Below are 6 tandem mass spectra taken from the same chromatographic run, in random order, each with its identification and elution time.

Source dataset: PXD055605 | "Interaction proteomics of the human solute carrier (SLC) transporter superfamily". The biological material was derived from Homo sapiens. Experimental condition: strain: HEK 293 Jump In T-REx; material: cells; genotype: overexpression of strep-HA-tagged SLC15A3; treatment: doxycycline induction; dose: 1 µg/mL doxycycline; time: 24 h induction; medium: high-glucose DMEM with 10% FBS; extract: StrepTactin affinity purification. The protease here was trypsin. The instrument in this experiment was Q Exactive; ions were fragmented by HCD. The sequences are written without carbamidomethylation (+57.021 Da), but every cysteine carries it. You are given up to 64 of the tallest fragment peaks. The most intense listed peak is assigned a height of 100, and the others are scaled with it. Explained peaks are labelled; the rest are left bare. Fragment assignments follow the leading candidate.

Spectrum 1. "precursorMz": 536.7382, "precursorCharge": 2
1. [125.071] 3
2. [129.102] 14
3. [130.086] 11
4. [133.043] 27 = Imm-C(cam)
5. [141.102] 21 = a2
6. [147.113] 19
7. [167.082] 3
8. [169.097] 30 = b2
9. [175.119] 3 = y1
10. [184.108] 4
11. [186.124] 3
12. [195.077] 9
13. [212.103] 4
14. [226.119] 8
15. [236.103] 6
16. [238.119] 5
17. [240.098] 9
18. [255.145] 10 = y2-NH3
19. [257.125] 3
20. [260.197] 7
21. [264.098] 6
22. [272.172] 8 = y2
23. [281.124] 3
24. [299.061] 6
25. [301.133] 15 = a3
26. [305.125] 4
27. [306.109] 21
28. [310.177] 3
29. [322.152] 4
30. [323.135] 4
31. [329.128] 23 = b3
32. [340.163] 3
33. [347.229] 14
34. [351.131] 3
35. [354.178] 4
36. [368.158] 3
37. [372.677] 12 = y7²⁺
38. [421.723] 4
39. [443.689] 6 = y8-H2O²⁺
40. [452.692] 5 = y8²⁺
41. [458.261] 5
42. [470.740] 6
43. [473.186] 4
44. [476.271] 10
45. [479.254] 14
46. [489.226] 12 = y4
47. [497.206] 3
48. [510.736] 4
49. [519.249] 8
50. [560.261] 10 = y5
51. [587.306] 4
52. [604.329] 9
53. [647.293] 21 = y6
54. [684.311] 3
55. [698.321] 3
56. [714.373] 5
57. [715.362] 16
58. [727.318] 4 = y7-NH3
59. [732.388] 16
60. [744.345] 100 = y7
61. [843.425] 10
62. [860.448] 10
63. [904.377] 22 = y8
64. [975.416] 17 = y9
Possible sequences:
1. PACPSAGCPR 99%
Eluted at 22.5 min

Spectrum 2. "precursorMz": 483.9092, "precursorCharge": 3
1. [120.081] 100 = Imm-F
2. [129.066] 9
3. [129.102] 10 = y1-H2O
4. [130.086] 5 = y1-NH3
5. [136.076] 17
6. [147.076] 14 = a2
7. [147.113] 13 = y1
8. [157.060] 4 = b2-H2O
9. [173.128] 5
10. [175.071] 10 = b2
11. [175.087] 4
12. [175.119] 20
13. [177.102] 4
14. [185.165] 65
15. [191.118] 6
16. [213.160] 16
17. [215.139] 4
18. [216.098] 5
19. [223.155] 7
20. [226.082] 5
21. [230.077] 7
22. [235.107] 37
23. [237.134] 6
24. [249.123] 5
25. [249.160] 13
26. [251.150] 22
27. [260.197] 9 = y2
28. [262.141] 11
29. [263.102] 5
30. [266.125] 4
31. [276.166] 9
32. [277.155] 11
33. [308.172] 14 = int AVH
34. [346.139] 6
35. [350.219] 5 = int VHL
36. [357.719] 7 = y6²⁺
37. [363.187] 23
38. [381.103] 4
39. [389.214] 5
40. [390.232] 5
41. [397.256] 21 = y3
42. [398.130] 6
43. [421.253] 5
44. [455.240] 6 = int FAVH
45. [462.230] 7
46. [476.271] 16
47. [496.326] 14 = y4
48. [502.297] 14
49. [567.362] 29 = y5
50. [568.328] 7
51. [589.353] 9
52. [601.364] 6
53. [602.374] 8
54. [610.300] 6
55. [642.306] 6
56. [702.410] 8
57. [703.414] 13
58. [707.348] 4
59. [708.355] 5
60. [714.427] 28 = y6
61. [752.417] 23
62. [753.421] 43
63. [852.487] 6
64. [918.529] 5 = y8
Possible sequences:
1. SSQNDGFFAVHLK 99%
Eluted at 83.0 min

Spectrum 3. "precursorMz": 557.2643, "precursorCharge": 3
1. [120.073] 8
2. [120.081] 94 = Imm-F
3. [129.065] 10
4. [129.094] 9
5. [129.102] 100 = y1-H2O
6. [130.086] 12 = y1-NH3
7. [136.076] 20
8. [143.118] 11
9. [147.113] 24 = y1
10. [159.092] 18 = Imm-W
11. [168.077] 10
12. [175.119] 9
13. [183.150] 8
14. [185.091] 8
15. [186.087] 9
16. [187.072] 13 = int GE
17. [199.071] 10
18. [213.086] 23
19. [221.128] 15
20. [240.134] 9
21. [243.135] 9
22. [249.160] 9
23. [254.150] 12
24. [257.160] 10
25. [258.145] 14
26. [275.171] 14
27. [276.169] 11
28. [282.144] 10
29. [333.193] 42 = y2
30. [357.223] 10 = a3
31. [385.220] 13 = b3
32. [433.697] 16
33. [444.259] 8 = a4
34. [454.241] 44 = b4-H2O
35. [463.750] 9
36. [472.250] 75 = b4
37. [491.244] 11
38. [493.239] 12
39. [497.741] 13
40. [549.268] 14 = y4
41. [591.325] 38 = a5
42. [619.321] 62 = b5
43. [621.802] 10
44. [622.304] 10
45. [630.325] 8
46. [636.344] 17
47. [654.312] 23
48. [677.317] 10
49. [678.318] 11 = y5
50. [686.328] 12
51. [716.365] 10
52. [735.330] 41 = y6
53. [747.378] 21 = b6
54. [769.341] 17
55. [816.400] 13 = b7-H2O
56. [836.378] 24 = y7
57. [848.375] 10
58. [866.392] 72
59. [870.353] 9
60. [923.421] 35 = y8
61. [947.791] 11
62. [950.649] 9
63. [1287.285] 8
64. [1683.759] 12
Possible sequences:
1. REVSFQSTGESEWK 99%
Eluted at 59.0 min

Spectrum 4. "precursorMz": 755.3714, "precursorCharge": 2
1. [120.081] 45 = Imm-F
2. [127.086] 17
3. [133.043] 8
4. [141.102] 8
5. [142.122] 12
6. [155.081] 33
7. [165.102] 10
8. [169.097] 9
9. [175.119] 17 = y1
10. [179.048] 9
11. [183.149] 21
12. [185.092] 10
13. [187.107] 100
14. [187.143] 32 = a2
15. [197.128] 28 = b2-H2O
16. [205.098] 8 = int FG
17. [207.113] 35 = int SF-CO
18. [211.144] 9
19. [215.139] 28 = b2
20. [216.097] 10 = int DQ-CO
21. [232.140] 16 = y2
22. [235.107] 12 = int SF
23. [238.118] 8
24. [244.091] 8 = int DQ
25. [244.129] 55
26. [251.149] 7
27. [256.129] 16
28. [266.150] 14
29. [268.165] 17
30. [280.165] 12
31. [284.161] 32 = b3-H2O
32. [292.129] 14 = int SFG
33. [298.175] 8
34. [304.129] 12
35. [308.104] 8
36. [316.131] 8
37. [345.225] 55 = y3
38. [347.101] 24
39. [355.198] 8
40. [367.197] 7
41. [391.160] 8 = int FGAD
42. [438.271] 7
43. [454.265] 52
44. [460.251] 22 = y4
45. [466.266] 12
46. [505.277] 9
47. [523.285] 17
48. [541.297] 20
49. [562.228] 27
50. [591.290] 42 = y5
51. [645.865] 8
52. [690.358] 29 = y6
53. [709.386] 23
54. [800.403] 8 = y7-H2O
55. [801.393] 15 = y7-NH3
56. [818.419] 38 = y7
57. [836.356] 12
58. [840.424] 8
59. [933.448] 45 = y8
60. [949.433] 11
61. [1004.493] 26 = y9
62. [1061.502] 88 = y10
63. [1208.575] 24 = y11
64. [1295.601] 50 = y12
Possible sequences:
1. LTSFGADQVMDLGR 99%
Eluted at 96.2 min

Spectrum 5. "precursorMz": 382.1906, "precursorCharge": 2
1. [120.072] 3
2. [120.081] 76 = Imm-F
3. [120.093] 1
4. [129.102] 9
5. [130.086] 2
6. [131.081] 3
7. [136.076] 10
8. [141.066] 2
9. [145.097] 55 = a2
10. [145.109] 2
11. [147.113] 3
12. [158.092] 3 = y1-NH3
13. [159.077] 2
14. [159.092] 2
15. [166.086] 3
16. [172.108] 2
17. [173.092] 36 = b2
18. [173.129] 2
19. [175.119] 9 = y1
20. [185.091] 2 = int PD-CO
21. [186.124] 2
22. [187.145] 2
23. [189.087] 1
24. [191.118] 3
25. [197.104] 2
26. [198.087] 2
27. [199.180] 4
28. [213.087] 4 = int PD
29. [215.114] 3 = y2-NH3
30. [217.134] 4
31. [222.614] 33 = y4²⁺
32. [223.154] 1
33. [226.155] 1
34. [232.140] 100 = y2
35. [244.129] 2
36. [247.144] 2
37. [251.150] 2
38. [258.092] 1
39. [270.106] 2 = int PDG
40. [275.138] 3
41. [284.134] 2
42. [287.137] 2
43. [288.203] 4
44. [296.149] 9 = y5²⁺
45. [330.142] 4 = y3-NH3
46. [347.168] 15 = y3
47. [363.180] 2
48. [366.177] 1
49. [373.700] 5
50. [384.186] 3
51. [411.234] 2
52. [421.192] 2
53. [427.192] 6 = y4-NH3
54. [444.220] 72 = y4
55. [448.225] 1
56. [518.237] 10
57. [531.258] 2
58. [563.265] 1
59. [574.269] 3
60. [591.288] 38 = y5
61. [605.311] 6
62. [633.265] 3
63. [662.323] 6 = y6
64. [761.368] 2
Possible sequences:
1. TAFPDGR 99%
Eluted at 35.6 min

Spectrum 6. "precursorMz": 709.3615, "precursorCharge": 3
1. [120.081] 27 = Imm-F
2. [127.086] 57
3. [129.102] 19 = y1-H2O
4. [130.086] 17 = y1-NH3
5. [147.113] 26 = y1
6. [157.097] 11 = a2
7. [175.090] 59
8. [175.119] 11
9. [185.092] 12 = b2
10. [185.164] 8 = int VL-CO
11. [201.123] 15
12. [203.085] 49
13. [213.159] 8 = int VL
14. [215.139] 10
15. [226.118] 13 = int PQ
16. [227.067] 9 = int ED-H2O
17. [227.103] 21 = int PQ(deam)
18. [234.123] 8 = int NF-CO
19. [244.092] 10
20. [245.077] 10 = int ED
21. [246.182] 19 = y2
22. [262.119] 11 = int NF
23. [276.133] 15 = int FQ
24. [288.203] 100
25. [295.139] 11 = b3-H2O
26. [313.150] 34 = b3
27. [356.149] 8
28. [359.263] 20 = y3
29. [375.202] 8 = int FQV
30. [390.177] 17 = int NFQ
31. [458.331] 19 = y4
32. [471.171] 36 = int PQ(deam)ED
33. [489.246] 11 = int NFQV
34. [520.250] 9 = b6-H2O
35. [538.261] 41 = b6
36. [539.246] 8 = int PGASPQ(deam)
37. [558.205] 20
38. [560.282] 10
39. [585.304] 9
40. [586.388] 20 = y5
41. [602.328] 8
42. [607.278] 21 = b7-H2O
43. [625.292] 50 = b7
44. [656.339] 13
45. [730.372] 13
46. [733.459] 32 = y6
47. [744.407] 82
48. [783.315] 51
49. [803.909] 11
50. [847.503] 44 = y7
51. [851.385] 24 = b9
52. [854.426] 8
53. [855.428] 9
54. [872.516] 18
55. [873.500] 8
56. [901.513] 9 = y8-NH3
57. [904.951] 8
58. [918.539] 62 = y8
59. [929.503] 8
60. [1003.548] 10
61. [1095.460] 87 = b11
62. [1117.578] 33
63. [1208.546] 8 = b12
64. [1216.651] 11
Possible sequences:
1. SPQPGASPQ(deam)EDIANFQVLVK 95%
Eluted at 101.8 min